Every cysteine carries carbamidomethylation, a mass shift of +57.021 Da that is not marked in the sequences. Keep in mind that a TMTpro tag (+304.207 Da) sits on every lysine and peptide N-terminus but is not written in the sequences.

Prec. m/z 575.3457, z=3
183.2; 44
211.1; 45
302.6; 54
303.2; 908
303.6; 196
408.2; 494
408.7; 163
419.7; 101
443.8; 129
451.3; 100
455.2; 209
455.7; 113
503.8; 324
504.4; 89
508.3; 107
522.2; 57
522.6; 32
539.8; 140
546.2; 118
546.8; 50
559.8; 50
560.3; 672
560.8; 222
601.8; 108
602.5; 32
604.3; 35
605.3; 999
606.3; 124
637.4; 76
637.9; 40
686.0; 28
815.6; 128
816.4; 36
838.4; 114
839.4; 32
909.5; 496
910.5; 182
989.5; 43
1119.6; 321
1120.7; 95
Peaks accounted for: y1+ +K = 451.3; y2+ +G = 508.3; y3+ +P = 605.3; y3++ = 303.2; y5+ +PI = 815.6; y5++ = 408.2; y6++ +A = 443.8; y8++ +GV = 522.2; b5+ = 838.4; b5++ = 419.7; b6+ +A = 909.5; b6++ = 455.2; b7++ +P = 503.8; b8+ +I = 1119.6; b8++ = 560.3; b10++ +PG = 637.4; y3+ M+1 = 606.3; y5+ M+1 = 816.4; b5+ M+1 = 839.4; b6+ M+1 = 910.5; b8+ M+1 = 1120.7
Peptide: VDYGVAPIPGK [very strong]
PTMs: only the fixed ones; Formula: C68[13C]14H132N14[15N]4O21; Theoretical neutral mass: 1723.0166 Da; Mass error: -0.7 ppm; Matched intensity: 78%; Bond coverage: 7 of 10; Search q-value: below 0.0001; Source protein: Putative secreted solute-binding protein (KY5_6176, A0A291QI87); Location: 284-294; Protein's organism: Streptomyces formicae; Measured neutral mass: 1723.015 Da; Order not shown by the fragments: V1-Y3, G4-V5

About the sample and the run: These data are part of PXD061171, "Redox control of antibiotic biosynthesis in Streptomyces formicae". Biological source: Streptomyces formicae. Cleaved with trypsin. Setup: Orbitrap Eclipse, CID. MS2 resolution: low (0.5 m/z tolerance).